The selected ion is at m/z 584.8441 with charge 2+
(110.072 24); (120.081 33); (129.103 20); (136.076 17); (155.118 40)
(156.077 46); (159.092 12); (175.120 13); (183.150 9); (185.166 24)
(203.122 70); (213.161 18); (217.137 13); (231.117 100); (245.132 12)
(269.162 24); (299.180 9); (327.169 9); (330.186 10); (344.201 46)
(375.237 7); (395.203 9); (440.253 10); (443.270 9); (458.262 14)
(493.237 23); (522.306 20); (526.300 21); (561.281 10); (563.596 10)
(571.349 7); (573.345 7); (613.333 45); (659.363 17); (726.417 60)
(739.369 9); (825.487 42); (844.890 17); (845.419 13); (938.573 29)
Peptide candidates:
- VMIVLSGSLLH (prob. 0.99)
Matched intensity: 63%; Species: Homo sapiens; Precursor neutral mass: 1167.674 Da
Annotation: 110.072 imm(H), 156.077 y1, 185.166 internal-IV-28, 203.122 a2, 213.161 internal-IV, 217.137 internal-MI-28, 231.117 b2, 245.132 internal-MI, 269.162 y2, 344.201 b3, 443.270 b4, 526.300 y5, 613.333 y6, 726.417 y7, 825.487 y8, 938.573 y9

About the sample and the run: Sample: Homo sapiens. Fragmentation = HCD.